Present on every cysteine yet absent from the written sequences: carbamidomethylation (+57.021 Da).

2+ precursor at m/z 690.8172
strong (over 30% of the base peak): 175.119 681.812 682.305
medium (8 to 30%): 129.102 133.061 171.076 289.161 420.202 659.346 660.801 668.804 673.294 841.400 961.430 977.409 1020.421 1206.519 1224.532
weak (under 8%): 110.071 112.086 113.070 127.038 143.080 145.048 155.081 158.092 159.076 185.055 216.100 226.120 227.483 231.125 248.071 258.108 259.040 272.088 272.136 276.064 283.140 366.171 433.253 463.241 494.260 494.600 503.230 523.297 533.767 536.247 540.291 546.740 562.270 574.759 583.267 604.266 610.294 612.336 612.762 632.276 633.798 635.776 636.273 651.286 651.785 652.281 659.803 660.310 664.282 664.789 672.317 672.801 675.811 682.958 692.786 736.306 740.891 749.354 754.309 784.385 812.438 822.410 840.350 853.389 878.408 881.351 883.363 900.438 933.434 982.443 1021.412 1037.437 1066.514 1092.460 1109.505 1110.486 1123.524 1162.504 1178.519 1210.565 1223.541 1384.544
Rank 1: not identified

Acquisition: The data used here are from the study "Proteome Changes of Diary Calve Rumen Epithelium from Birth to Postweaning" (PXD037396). Organism(s): Bos taurus. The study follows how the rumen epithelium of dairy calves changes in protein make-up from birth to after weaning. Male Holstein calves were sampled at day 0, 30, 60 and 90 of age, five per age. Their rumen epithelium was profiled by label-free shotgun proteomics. The enzyme used for digestion was trypsin. MS instrument: Q Exactive HF | fragmentation: HCD.